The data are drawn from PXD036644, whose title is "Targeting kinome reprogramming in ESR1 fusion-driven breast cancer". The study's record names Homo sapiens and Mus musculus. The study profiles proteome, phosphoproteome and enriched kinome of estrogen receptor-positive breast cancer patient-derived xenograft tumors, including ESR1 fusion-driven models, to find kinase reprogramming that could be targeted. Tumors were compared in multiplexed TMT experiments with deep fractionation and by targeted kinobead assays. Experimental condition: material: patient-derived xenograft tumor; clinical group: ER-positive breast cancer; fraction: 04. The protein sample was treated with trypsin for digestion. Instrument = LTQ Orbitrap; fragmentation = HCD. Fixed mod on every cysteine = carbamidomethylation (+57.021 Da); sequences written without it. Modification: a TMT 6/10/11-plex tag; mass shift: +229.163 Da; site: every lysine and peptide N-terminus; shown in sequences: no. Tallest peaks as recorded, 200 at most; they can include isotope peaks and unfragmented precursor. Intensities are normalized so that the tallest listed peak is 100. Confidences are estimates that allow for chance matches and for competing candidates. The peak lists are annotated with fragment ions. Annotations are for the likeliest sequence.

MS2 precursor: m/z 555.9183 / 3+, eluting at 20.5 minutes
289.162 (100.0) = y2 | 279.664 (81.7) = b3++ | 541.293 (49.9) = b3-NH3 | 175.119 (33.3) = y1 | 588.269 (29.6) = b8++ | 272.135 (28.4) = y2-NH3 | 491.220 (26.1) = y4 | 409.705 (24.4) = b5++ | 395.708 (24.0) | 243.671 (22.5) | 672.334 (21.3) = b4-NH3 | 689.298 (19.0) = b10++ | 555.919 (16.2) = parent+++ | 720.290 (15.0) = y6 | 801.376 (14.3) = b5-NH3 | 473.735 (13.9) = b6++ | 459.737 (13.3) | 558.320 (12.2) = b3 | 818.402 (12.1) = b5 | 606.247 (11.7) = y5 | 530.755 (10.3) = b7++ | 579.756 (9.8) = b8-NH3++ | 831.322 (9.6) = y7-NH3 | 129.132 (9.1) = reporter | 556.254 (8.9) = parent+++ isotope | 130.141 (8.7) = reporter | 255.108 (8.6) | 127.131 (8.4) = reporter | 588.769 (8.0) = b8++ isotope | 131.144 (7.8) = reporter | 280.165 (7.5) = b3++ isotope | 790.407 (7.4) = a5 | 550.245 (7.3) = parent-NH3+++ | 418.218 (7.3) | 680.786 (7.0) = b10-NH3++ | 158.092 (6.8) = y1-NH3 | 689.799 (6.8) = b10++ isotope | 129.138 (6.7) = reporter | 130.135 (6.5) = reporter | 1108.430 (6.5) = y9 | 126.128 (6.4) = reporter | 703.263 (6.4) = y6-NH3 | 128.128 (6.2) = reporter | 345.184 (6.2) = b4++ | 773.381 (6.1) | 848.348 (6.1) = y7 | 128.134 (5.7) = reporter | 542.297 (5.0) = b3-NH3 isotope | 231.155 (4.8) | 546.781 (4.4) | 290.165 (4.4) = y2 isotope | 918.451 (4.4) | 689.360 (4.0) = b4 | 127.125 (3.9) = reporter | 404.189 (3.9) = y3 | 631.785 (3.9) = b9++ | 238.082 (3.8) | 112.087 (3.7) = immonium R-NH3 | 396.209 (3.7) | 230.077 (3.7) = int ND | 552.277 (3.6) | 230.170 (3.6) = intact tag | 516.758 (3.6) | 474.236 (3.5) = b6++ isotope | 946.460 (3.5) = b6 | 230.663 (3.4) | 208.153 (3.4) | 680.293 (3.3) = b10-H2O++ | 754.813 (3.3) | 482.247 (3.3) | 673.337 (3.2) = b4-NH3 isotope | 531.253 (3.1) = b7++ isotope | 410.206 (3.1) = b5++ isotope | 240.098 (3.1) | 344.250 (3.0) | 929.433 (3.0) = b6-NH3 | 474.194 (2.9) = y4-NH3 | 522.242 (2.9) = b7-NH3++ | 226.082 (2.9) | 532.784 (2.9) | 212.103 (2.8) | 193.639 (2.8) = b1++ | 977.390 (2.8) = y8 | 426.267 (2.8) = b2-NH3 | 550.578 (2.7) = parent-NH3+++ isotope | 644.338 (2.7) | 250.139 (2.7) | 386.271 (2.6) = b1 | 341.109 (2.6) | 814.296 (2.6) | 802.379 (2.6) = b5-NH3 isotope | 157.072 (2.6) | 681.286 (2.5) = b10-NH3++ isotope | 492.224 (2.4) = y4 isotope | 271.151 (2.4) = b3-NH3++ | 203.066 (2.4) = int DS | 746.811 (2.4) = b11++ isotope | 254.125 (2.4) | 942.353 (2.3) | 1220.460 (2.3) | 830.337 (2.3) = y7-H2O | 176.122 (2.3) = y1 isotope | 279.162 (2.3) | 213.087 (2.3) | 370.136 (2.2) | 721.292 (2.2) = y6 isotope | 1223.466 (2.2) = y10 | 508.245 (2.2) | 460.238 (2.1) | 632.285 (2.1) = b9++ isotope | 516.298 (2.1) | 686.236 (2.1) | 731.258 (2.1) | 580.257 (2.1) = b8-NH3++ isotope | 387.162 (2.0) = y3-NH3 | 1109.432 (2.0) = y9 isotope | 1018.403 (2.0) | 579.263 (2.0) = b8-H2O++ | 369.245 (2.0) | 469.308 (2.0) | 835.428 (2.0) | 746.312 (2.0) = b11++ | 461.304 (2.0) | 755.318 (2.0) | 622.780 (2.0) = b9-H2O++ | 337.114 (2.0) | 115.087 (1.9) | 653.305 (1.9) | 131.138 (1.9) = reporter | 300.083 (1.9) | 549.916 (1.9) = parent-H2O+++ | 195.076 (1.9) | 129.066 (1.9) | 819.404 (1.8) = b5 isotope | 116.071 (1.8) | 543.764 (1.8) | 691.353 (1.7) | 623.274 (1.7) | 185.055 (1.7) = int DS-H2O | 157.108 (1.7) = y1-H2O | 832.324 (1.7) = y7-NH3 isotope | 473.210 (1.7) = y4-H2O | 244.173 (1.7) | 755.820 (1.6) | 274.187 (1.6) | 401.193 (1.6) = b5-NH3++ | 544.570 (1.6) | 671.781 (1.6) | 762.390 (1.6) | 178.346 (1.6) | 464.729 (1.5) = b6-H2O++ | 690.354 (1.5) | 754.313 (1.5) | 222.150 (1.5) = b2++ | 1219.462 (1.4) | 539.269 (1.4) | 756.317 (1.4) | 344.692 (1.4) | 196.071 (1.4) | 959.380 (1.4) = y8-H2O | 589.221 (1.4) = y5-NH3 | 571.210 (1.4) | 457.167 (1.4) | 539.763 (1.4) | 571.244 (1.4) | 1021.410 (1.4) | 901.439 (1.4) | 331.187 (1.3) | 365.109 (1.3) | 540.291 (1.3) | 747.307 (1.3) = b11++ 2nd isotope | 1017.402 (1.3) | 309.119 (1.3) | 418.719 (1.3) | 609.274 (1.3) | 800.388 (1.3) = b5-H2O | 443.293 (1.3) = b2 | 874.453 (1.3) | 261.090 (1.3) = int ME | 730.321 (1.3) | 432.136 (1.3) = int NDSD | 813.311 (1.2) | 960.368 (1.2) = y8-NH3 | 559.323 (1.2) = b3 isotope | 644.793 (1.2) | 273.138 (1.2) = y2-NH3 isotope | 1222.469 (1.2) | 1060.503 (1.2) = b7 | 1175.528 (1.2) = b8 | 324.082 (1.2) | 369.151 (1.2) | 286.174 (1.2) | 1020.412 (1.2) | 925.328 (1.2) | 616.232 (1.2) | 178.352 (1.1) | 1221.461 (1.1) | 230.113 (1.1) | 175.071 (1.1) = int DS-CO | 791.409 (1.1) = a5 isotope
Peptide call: RGDMEQNDSDNR
Probability correct: 0.99
Chemical formula: C60[13C]4H105N22[15N]O27S | Monoisotopic mass: 1664.7376 Da | Precursor mass error: -2.7 ppm | Intensity explained: 76% | Residues the ladder does not order: none